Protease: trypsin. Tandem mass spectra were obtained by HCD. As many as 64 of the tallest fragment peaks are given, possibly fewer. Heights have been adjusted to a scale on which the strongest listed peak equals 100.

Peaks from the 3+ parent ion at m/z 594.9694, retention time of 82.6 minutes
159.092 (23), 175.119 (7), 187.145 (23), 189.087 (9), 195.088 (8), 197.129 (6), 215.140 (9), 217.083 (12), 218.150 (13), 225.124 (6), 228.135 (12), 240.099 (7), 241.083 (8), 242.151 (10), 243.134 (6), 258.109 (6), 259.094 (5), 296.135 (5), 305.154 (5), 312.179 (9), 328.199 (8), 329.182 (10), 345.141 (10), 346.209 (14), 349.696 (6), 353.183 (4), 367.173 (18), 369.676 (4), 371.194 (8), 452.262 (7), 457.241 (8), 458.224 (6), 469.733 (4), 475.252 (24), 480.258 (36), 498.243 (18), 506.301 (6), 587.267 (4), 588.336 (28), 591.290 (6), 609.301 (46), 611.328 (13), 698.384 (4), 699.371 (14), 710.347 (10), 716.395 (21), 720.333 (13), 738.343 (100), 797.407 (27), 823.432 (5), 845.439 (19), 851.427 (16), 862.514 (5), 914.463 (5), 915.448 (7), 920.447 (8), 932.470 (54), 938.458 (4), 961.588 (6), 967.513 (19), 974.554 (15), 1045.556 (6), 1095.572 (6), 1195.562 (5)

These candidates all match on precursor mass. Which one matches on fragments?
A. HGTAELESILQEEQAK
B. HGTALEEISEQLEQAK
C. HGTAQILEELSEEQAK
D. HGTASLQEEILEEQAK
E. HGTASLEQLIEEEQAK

B fits best. Ion types: b and y; matched: 15 for A, 20 for B, 7 for C, 8 for D and 8 for E.

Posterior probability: 0.99
Explained peaks:
738.343 b7
932.470 y8
609.301 b6
480.258 b5
588.336 y5
475.252 y4
716.395 y6
845.439 y7
367.173 b4
851.427 b8
346.209 y3
699.371 y6-NH3
720.333 b7-H2O
218.150 y2
217.083 internal SE
329.182 y3-NH3
242.151 internal QL
710.347 b13-H2O++
345.141 internal SEQ
189.087 internal SE-CO
215.140 internal LE-CO
920.447 b9-H2O
195.088 b2
328.199 y3-H2O
371.194 internal EQL
457.241 y4-H2O
241.083 internal EE-H2O
452.262 a5
915.448 y8-NH3
240.099 internal EQ-H2O
225.124 internal LE-H2O
258.109 internal EQ
1045.556 y9
349.696 y6-H2O++
458.224 y4-NH3
243.134 internal LE
591.290 b6-H2O
914.463 y8-H2O
296.135 b3
823.432 a8
259.094 internal EE
1195.562 b11
305.154 b6++
698.384 y6-H2O
938.458 b9
469.733 b9++
353.183 internal EQL-H2O
369.676 b7++